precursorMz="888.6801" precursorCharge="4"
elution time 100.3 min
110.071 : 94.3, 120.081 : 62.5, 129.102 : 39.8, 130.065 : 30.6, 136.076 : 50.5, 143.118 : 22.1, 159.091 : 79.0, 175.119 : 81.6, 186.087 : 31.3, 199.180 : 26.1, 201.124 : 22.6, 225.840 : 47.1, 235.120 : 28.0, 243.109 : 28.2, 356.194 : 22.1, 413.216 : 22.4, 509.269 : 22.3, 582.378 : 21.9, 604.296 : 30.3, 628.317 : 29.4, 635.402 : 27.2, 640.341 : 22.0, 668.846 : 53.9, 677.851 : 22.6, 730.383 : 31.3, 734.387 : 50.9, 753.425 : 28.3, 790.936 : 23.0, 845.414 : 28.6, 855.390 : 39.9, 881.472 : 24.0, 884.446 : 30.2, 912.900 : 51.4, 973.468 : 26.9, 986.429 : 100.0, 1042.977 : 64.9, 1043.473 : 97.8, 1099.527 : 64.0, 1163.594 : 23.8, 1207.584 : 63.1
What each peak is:
* 175.12 = y1+ +R
* 730.38 = y6+
* 845.41 = y7+ +D
* 973.47 = y8+ +Q
* 1207.58 = y10+ +PH
* 604.30 = y10++
* 855.39 = y14++
* 912.90 = y15++ +D
* 986.43 = y16++ +F
* 1042.98 = y17++ +I
* 1099.53 = y18++ +I
* 186.09 = b2+ +[Carbamidomethyl]-AG
* 243.11 = b3+ +G
* 356.19 = b4+ +L
* 413.22 = b5+ +G
* 640.34 = b7+ +LN
* 753.43 = b8+ +L
* 881.47 = b9+ +Q
* 201.12 = internal TV
* 235.12 = internal PH
* 110.07 = imm. H
* 120.08 = imm. F
* 159.09 = imm. W
* 1043.47 = y17++ isotope
Putative IDs:
1) [Carbamidomethyl]-AGGLGLNLQSADTVIIFDSDWNPHQDLQAQDR | 60%

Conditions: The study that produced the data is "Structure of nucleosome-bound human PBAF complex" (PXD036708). organism=Homo sapiens. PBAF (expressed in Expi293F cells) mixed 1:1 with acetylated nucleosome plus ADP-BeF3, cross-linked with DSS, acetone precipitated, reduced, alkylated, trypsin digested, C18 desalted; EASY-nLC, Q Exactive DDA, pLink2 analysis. Experimental condition: strain: Expi293F; material: purified recombinant PBAF complex bound to acetylated nucleosome; treatment: DSS cross-linking with ADP-BeF3. Enzyme used for proteolysis: trypsin. For these measurements the instrument was Q Exactive and fragmentation was done by HCD.